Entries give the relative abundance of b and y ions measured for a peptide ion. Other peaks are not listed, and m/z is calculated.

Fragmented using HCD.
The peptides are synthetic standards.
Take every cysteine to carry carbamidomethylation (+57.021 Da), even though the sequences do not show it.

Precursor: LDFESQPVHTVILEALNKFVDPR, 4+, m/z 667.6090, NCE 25
175.119 : 0.5 (y1)
229.118 : 20.6 (b2)
272.172 : 100.0 (y2)
376.187 : 4.3 (b3)
438.240 : 0.5 (y7^2+)
505.229 : 3.8 (b4)
577.777 : 0.7 (b10^2+)
584.665 : 0.6 (y15^3+)
592.261 : 1.0 (b5)
627.312 : 2.7 (b11^2+)
633.336 : 1.6 (y5)
650.039 : 5.8 (y17^3+)
679.033 : 1.7 (b18^3+)
683.854 : 2.0 (b12^2+)
692.725 : 1.4 (y18^3+)
707.906 : 1.9 (y12^2+)
720.320 : 1.9 (b6)
721.736 : 13.2 (y19^3+)
740.396 : 1.6 (b13^2+)
757.440 : 0.7 (y13^2+)
764.750 : 7.7 (y20^3+)
799.421 : 2.5 (b21^3+)
804.917 : 1.9 (b14^2+)
807.964 : 1.4 (y14^2+)
813.773 : 23.9 (y21^3+)
840.436 : 3.1 (b15^2+)
852.115 : 11.5 (y22^3+)
875.473 : 0.7 (y7)
876.494 : 0.8 (y15^2+)
974.554 : 4.1 (y17^2+)
1018.047 : 1.3 (b18^2+)
1082.100 : 1.0 (y19^2+)
1091.581 : 1.6 (b19^2+)
1253.616 : 0.9 (b11)
1366.700 : 0.7 (b12)

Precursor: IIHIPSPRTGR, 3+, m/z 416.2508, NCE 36
175.119 : 19.1 (y1)
227.175 : 2.1 (b2)
293.675 : 6.2 (y5^2+)
333.188 : 2.6 (y3)
337.191 : 2.2 (y6^2+)
364.234 : 13.1 (b3)
385.717 : 100.0 (y7^2+)
442.259 : 39.7 (y8^2+)
510.789 : 7.9 (y9^2+)
586.342 : 2.3 (y5)
673.374 : 2.1 (y6)
770.427 : 33.8 (y7)

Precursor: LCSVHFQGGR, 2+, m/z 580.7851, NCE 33
175.119 : 29.9 (y1)
274.122 : 33.7 (b2)
289.162 : 19.2 (y3)
351.178 : 42.7 (y6^2+)
361.154 : 23.0 (b3)
400.712 : 8.9 (y7^2+)
417.220 : 25.0 (y4)
444.228 : 30.3 (y8^2+)
524.243 : 100.0 (y9^2+)
564.289 : 82.2 (y5)
597.281 : 9.7 (b5)
701.348 : 98.3 (y6)
800.416 : 25.6 (y7)
887.448 : 89.6 (y8)

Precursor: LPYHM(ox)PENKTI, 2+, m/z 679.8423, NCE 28
211.144 : 11.8 (b2)
233.150 : 23.9 (y2)
361.245 : 9.6 (y3)
374.207 : 6.7 (b3)
475.287 : 7.5 (y4)
493.242 : 6.7 (y8^2+)
499.724 : 5.0 (b8^2+)
511.266 : 14.6 (b4)
563.771 : 42.9 (b9^2+)
574.774 : 11.8 (y9^2+)
614.295 : 100.0 (b10^2+)
623.300 : 63.6 (y10^2+)
658.302 : 35.5 (b5)
701.383 : 28.8 (y6)
848.418 : 15.5 (y7)
884.397 : 14.5 (b7)
985.477 : 12.5 (y8)
998.440 : 19.9 (b8)
1126.535 : 16.5 (b9)
1148.541 : 10.5 (y9)

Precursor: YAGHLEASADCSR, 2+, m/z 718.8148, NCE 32
175.119 : 8.9 (y1)
235.108 : 3.7 (b2)
262.151 : 3.1 (y2)
292.129 : 2.4 (b3)
422.182 : 30.3 (y3)
429.188 : 39.1 (b4)
537.209 : 7.4 (y4)
542.272 : 26.2 (b5)
573.254 : 36.6 (y10^2+)
601.765 : 22.8 (y11^2+)
608.246 : 10.0 (y5)
637.283 : 16.3 (y12^2+)
671.315 : 16.4 (b6)
695.278 : 33.7 (y6)
742.352 : 7.1 (b7)
766.315 : 62.3 (y7)
829.384 : 2.9 (b8)
895.357 : 100.0 (y8)
900.421 : 1.4 (b9)
1008.441 : 87.4 (y9)
1015.448 : 5.5 (b10)
1145.500 : 2.8 (y10)
1202.522 : 7.8 (y11)

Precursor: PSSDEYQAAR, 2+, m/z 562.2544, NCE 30
175.119 : 9.2 (y1)
185.092 : 31.8 (b2)
246.156 : 5.0 (y2)
272.124 : 4.4 (b3)
317.193 : 11.6 (y3)
387.151 : 14.3 (b4)
445.252 : 15.4 (y4)
513.728 : 1.1 (y9^2+)
516.194 : 6.0 (b5)
608.315 : 32.0 (y5)
679.257 : 2.5 (b6)
737.358 : 24.7 (y6)
807.316 : 2.1 (b7)
852.385 : 21.3 (y7)
878.353 : 0.8 (b8)
939.417 : 82.0 (y8)
949.390 : 2.1 (b9)
1026.449 : 100.0 (y9)

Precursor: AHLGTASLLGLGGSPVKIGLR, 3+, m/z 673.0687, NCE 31
175.119 : 26.0 (y1)
209.103 : 100.0 (b2)
322.187 : 38.2 (b3)
345.224 : 9.5 (y3)
376.208 : 2.2 (b8^2+)
379.209 : 3.5 (b4)
391.766 : 15.8 (y7^2+)
435.282 : 6.5 (y8^2+)
458.309 : 7.2 (y4)
461.261 : 3.9 (b10^2+)
463.793 : 4.7 (y9^2+)
480.257 : 3.6 (b5)
492.303 : 17.0 (y10^2+)
548.846 : 7.9 (y11^2+)
551.294 : 6.6 (b6)
577.356 : 15.8 (y12^2+)
586.404 : 6.9 (y5)
633.898 : 10.8 (y13^2+)
638.326 : 13.7 (b7)
685.472 : 5.3 (y6)
690.440 : 4.0 (y14^2+)
733.956 : 8.4 (y15^2+)
751.410 : 20.1 (b8)
769.475 : 9.2 (y16^2+)
782.525 : 33.7 (y7)
819.999 : 3.9 (y17^2+)
848.509 : 47.5 (y18^2+)
864.494 : 7.9 (b9)
865.502 : 4.7 (b19^2+)
869.557 : 7.0 (y8)
905.051 : 48.4 (y19^2+)
921.515 : 21.0 (b10)
926.578 : 14.8 (y9)
983.600 : 61.7 (y10)
1096.684 : 9.0 (y11)
1153.705 : 36.4 (y12)
1266.789 : 13.7 (y13)

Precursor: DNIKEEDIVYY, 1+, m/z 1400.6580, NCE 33
230.077 : 100.0 (b2)
343.161 : 41.5 (b3)
345.145 : 2.4 (y2)
444.213 : 1.1 (y3)
471.256 : 11.2 (b4)
600.299 : 48.6 (b5)
729.341 : 44.4 (b6)
844.368 : 61.3 (b7)
957.452 : 18.5 (b8)
1056.521 : 10.7 (b9)
1058.504 : 3.2 (y8)
1219.584 : 3.6 (b10)

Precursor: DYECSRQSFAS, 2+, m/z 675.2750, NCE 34
106.050 : 45.9 (y1)
177.087 : 54.4 (y2)
279.098 : 88.3 (b2)
324.155 : 8.4 (y3)
408.140 : 35.2 (b3)
470.185 : 5.0 (b7^2+)
513.701 : 14.0 (b8^2+)
695.347 : 15.0 (y6)
782.379 : 50.4 (y7)
811.304 : 27.3 (b6)
939.362 : 18.6 (b7)
942.410 : 100.0 (y8)
1026.395 : 64.6 (b8)
1071.452 : 65.0 (y9)
1173.463 : 27.0 (b9)
1244.500 : 5.0 (b10)